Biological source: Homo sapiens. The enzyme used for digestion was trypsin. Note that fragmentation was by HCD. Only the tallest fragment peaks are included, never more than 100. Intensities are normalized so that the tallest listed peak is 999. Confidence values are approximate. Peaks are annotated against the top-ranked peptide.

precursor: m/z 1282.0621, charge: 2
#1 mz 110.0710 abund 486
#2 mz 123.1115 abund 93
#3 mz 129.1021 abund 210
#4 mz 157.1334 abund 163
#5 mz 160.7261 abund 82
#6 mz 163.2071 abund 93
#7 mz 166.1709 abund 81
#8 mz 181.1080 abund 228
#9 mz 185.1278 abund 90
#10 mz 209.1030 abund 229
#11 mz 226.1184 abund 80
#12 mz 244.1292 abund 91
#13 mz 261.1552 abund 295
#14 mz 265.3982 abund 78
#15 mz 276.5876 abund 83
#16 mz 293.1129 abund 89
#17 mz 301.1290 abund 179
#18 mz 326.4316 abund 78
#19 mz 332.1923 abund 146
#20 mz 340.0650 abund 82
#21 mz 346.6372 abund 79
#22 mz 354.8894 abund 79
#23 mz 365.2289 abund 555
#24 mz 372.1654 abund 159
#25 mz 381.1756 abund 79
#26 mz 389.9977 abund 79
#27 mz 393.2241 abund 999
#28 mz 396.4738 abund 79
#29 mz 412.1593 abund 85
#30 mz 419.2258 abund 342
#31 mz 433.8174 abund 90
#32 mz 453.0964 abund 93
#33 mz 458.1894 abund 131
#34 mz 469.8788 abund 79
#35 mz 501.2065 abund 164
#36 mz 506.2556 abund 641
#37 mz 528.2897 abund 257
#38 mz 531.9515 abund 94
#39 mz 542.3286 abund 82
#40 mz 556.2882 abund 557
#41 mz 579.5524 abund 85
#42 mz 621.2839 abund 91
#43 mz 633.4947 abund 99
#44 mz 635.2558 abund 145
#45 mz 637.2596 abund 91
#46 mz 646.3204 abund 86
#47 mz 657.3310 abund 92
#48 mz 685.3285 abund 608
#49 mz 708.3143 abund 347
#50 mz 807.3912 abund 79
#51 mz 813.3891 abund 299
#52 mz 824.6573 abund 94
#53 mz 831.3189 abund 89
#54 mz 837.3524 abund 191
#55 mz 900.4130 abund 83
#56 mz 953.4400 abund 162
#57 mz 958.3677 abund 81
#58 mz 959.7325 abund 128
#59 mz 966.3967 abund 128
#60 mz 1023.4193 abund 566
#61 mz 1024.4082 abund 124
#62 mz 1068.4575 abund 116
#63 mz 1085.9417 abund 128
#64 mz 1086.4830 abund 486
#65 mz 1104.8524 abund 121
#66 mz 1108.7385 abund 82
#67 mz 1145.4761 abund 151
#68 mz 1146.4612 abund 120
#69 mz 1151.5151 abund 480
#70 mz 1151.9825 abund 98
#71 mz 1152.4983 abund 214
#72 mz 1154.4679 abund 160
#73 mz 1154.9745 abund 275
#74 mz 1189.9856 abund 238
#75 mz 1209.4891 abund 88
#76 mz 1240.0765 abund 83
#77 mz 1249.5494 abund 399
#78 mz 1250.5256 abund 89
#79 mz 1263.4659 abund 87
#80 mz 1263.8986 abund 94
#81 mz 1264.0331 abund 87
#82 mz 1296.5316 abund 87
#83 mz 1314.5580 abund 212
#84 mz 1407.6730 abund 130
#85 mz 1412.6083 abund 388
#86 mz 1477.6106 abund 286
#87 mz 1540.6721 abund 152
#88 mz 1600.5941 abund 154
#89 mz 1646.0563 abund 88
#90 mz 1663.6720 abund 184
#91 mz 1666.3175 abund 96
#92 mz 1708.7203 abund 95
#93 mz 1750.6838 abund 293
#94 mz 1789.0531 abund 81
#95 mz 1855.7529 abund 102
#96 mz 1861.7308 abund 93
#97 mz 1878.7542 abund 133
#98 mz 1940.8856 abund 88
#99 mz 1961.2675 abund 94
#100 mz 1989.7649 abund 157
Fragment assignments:
261.1552 y2 +NK
332.1923 y3 +A
419.2258 y4 +S
506.2556 y5 +S
621.2839 y6 +N[Deamidated]
708.3143 y7 +S
837.3524 y8 +E
966.3967 y9 +E
1023.4193 y10 +G
1151.5151 y11 +K
1314.5580 y12 +Y
1085.9417 y19^2
1154.4679 y20^2 +H
1189.9856 y21^2 +A
185.1278 b2 +AI
393.2241 b4 +AH
556.2882 b5 +Y
685.3285 b6 +E
813.3891 b7 +Q
900.4130 b8 +S
1086.4830 b10 +AD
1249.5494 b11 +Y
1412.6083 b12 +Y
1151.9825 b21^2
129.1021 y1-H2O
244.1292 y2-NH3
1145.4761 y20-H2O^2
953.4400 b9-H2O
1068.4575 b10-H2O
157.1334 a2
365.2289 a4
528.2897 a5
657.3310 a6
181.1080 AH-CO internal
209.1030 AH internal
293.1129 YE internal
301.1290 HY internal
372.1654 AHY internal
501.2065 AHYE internal
110.0710 imm. H
1154.9745 y20^2 iso1
Candidates:
* AIAHYEQSADYYKGEESN[Deamidated]SSANK - 99%
Mods: deamidation on N18; Molecular formula: C109H159N29O43; Calculated mass: 2562.1147 Da; Precursor error: -2.0 ppm; Bonds covered: 19 of 22; Measured neutral mass: 2562.110 Da; Residues the ladder does not order: A1-I2, A9-D10, N22-K23